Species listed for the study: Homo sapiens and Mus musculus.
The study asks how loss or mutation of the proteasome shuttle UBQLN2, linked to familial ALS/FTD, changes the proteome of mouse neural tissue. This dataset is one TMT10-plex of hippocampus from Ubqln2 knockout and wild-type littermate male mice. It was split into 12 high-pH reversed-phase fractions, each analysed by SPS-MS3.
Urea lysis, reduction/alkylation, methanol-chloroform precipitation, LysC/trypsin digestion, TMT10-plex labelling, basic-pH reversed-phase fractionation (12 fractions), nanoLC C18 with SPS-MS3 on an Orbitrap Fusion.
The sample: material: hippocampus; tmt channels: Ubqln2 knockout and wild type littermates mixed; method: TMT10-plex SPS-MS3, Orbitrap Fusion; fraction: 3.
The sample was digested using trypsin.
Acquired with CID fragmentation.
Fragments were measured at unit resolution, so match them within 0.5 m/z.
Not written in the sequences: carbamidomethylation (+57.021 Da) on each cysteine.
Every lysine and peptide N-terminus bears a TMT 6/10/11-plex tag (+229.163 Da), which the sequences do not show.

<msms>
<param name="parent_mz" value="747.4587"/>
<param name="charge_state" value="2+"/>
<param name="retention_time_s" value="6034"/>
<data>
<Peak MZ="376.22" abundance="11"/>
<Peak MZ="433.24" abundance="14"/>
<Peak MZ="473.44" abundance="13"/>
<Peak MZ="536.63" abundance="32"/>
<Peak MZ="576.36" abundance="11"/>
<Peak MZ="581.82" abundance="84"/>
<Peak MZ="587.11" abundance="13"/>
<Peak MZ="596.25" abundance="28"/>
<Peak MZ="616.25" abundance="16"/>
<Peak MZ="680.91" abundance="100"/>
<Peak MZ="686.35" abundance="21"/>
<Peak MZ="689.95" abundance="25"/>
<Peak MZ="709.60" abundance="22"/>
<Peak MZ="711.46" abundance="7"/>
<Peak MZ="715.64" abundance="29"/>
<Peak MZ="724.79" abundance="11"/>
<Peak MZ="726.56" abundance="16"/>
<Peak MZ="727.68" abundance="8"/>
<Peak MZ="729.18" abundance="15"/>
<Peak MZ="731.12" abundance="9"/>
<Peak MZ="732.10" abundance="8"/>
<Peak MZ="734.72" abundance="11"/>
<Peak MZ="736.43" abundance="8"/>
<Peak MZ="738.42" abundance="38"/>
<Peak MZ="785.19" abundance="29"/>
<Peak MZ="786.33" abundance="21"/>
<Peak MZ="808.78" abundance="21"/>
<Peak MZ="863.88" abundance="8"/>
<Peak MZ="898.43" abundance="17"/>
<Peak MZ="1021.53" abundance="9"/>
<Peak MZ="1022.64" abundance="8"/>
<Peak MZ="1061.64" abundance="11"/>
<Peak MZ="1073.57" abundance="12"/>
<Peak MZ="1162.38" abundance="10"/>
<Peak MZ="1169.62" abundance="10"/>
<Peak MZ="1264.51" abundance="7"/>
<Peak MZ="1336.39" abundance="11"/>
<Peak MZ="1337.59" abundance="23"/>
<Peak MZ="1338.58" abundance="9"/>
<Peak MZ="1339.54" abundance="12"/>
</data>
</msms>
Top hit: GSVNVVIYGK
Match probability: 0.99
PTMs: only the fixed ones
Error: +0.6 ppm
Bonds covered: 7 of 9
Precursor neutral mass: 1492.903 Da
Ions assigned: 376.22 y1 | 433.24 y2 | 473.44 b3 | 587.11 b4 | 596.25 y3 | 686.35 b5 | 709.60 y4 | 738.42 precursor-H2O^2+ | 785.19 b6 | 898.43 b7 | 1021.53 y7 | 1061.64 b8